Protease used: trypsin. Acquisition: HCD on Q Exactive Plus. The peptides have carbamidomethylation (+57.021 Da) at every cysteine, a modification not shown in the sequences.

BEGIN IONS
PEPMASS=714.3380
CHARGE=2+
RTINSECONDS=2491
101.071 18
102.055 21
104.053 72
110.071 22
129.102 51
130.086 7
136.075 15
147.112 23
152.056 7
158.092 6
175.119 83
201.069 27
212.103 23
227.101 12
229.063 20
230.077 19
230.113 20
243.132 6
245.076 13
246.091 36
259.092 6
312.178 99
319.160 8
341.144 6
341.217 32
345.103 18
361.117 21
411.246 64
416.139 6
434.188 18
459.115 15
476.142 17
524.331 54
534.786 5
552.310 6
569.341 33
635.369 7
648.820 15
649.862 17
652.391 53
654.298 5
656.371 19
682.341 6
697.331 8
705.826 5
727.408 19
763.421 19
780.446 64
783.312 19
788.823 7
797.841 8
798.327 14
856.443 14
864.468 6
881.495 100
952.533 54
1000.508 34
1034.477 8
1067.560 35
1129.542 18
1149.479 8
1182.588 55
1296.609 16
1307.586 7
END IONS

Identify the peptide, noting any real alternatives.
MNDDATQQLVHR
Estimated confidence: firm, 99%

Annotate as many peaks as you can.
175.119 is y1, 312.178 is y2, 411.246 is y3, 524.331 is y4, 652.391 is y5, 780.446 is y6, 881.495 is y7, 952.533 is y8, 1067.560 is y9, 1182.588 is y10, 648.820 is y11^2, 246.091 is b2, 361.117 is b3, 476.142 is b4, 158.092 is y1-NH3, 635.369 is y5-NH3, 763.421 is y6-NH3, 864.468 is y7-NH3, 229.063 is b2-NH3, 459.115 is b4-NH3, 705.826 is precursor-NH3^2, 212.103 is TQ-H2O internal, 230.077 is ND internal, 230.113 is TQ internal, 341.217 is QLV internal, 345.103 is NDD internal, 416.139 is NDDA internal, 101.071 is immonium Q, 104.053 is immonium M, 110.071 is immonium H

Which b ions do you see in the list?
b2, b3 and b4.

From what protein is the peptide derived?
Copine-4 (Cpne4, Q8BLR2), residues 184 to 195.

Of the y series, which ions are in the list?
y1, y2, y3, y4, y5, y6, y7, y8, y9, y10 and y11.

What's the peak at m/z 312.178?
mz=312.178; ion=y2; description=the last 2 residues (HR), charge 1+